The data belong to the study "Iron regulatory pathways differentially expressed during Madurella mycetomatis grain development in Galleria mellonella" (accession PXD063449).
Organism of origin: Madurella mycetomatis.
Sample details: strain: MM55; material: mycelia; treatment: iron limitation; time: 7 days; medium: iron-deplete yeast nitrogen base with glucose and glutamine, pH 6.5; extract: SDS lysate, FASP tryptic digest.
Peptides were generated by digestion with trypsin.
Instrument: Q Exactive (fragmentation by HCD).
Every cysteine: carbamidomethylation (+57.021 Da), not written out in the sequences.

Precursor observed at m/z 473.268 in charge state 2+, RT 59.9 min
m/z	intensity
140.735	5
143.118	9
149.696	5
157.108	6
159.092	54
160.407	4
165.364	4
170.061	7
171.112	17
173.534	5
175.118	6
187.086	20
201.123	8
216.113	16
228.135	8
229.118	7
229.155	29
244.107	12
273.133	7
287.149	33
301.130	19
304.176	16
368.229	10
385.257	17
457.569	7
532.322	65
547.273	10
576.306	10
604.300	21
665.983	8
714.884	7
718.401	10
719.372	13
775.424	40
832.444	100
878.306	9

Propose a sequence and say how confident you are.
LGGWFRPL, probability 99%

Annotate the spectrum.
a2+ (143.12); immonium W (159.09); b2+ (171.11); int(GW-CO) (216.11); b3+ (228.14); y2+ (229.16); int(GW) (244.11); int(GGW) (301.13); int(FR) (304.18); y3-NH3+ (368.23); y3+ (385.26); y4+ (532.32); int(GWFR) (547.27); y5+ (718.40); y6+ (775.42); y7+ (832.44)

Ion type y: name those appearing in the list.
y2, y3, y4, y5, y6 and y7.

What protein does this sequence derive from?
Elongation factor 1-gamma 1 (MMYC01_204766, A0A175W7C5), residues 108 to 115.

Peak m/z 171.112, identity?
m/z 171.112 is assigned as b2+, that is, the first 2 residues (LG), charge 1+.

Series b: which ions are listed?
b2 and b3.